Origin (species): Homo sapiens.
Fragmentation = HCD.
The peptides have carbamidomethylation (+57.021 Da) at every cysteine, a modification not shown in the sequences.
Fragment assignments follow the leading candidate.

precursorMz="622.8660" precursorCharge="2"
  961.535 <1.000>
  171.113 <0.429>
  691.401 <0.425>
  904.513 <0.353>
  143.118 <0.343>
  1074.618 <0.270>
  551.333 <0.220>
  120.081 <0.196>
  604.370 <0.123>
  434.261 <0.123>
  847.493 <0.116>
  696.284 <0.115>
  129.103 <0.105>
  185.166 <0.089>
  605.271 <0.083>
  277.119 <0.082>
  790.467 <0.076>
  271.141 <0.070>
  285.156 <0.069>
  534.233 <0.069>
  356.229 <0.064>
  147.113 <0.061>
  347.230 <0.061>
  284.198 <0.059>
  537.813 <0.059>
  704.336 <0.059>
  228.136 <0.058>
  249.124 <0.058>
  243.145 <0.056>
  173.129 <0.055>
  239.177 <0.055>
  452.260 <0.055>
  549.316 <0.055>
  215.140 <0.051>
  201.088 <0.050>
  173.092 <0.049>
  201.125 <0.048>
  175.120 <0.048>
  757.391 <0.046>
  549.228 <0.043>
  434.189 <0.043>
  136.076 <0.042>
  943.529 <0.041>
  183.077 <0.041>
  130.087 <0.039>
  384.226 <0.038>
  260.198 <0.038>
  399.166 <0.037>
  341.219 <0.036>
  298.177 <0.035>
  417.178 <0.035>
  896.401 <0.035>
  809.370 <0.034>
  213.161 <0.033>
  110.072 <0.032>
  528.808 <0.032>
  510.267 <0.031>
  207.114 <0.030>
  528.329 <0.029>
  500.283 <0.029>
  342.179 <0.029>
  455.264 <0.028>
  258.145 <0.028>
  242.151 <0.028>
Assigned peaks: 147.113 -> y1; 260.198 -> y2; 347.230 -> y3; 434.261 -> y4; 604.370 -> y6; 691.401 -> y7; 790.467 -> y8; 847.493 -> y9; 904.513 -> y10; 961.535 -> y11; 1074.618 -> y12; 537.813 -> y12^2; 171.113 -> b2; 284.198 -> b3; 341.219 -> b4; 455.264 -> b6; 129.103 -> y1-18; 130.087 -> y1-17; 943.529 -> y11-18; 528.808 -> y12-18^2; 143.118 -> a2; 173.129 -> int. LS-28; 185.166 -> int. VI-28; 201.125 -> int. LS; 213.161 -> int. VI; 228.136 -> int. IGG; 258.145 -> int. SGL; 271.141 -> int. GGGV; 285.156 -> int. IGGG
Candidates, best first:
  AVIGGGVSGLSSIK (confidence 99%)
Calculated mass: 1243.7136 Da
Precursor error: +3.1 ppm
Intensity explained: 68%
Bond coverage: 11 of 13
Source protein: Flavin-containing monooxygenase 5 (FMO5, P49326)
Precursor neutral mass: 1243.717 Da
Order taken from the database: A1-V2, G9-L10